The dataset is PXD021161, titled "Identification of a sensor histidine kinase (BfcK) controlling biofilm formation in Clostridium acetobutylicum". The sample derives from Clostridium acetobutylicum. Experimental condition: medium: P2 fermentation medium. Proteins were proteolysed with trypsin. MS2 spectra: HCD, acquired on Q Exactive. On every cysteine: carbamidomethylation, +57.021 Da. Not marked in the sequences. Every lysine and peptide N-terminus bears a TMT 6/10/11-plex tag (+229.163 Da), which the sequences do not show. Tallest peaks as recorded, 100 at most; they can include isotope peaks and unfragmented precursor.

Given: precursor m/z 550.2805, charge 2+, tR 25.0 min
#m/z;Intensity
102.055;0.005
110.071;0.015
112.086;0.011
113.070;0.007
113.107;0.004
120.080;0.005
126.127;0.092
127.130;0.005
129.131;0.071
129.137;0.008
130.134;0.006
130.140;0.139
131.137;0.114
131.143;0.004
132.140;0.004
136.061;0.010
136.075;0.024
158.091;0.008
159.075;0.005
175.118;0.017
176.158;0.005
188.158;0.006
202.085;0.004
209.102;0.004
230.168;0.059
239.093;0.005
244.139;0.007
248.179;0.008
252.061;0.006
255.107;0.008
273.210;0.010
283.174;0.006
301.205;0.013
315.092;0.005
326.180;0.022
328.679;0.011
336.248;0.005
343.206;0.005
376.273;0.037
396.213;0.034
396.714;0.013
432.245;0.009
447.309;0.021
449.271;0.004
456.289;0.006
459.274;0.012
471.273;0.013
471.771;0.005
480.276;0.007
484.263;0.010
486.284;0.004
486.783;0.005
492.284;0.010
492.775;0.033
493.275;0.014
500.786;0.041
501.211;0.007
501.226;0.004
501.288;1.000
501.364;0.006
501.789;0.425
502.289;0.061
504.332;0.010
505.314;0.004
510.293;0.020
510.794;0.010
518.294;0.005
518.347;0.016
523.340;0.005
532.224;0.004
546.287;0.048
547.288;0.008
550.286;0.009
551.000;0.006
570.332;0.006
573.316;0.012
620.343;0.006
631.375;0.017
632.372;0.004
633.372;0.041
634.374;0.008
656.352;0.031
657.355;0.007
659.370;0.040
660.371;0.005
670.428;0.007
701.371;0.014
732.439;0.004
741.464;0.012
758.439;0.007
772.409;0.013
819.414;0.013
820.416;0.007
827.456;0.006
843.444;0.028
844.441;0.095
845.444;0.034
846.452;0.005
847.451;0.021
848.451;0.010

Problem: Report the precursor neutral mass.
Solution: 1098.546 Da. Working: subtract the proton mass 1.00728 from the m/z, then multiply by 2.

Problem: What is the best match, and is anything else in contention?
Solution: AMNIVS[Phospho]R (0.95)

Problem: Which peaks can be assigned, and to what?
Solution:
112.086 → immonium R-NH3
126.127 → tag reporter
127.130 → tag reporter
129.131 → tag reporter
129.137 → tag reporter
130.134 → tag reporter
130.140 → tag reporter
131.137 → tag reporter
131.143 → tag reporter
132.140 → tag reporter isotope
158.091 → y1-NH3
175.118 → y1
230.168 → tag ion
244.139 → y2-H3PO4
273.210 → a1
301.205 → b1
343.206 → y3-H3PO4
432.245 → b2
456.289 → y4-H3PO4
501.288 → prec-H3PO4++
501.789 → prec-H3PO4++ isotope
502.289 → prec-H3PO4++ 2nd isotope
518.294 → a3
546.287 → b3
547.288 → b3 isotope
570.332 → y5-H3PO4
659.370 → b4
660.371 → b4 isotope
701.371 → y6-H3PO4
758.439 → b5
827.456 → b6-H3PO4

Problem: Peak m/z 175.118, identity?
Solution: m/z 175.118 is labelled y1, which refers to the last residue (R), charge 1+.

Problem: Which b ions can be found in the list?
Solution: b1, b2, b3, b4 and b5.

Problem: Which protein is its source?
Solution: Phosphomethylpyrimidine synthase (thiC, Q97EU2), residues 180 to 186.

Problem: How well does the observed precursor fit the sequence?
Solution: The computed m/z is 550.2803; the error is therefore +0.4 ppm.